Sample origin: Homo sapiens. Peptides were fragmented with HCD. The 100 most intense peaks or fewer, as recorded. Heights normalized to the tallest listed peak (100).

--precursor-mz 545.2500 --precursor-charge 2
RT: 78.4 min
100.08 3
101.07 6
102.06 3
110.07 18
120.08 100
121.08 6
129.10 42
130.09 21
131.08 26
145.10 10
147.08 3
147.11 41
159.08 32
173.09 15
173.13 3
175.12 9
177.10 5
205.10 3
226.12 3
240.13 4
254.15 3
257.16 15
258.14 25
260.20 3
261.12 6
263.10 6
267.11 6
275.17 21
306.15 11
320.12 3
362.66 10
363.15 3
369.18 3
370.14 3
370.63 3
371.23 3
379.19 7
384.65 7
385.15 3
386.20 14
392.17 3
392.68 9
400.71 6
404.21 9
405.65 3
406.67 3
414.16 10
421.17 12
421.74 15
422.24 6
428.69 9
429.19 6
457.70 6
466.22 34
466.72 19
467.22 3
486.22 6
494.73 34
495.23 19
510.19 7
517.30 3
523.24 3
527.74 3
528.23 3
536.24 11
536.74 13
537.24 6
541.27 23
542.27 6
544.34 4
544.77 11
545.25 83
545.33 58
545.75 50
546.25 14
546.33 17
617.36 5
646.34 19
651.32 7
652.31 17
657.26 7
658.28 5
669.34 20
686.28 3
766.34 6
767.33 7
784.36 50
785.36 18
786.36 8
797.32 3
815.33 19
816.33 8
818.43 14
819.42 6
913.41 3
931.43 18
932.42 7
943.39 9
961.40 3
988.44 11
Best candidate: TGFDQHEQK (99%)
Molecular formula: C46H68N14O17; Theoretical neutral mass: 1088.4887 Da; Precursor mass error: -3.0 ppm; Matched intensity: 75%; Backbone bonds with an ion: 8 of 8; From protein: Serine/threonine-protein kinase PAK 4 (PAK4, O96013); Neutral mass: 1088.485 Da
Peak labels:
* 101.07 = immonium Q
* 102.06 = immonium E
* 110.07 = immonium H
* 120.08 = immonium F
* 121.08 = immonium F+i
* 129.10 = y1-H2O
* 130.09 = y1-NH3
* 131.08 = a2
* 147.11 = y1
* 159.08 = b2
* 177.10 = int. GF-CO
* 205.10 = int. GF
* 257.16 = y2-H2O
* 258.14 = y2-NH3
* 263.10 = int. FD
* 267.11 = int. HE
* 275.17 = y2
* 306.15 = b3
* 320.12 = int. GFD
* 386.20 = y3-H2O
* 392.68 = y6²⁺
* 404.21 = y3
* 421.17 = b4
* 457.70 = y7-NH3²⁺
* 466.22 = y7²⁺
* 466.72 = y7²⁺+i
* 467.22 = y7²⁺+2i
* 486.22 = y8-NH3²⁺
* 494.73 = y8²⁺
* 495.23 = y8²⁺+i
* 510.19 = int. DQHE
* 536.24 = p-H2O²⁺
* 536.74 = p-NH3²⁺
* 541.27 = y4
* 542.27 = y4+i
* 545.25 = p²⁺
* 545.75 = p²⁺+i
* 546.25 = p²⁺+2i
* 651.32 = y5-H2O
* 652.31 = y5-NH3
* 669.34 = y5
* 686.28 = b6
* 766.34 = y6-H2O
* 767.33 = y6-NH3
* 784.36 = y6
* 785.36 = y6+i
* 786.36 = y6+2i
* 797.32 = b7-H2O
* 815.33 = b7
* 816.33 = b7+i
* 913.41 = y7-H2O
* 931.43 = y7
* 932.42 = y7+i
* 943.39 = b8
* 988.44 = y8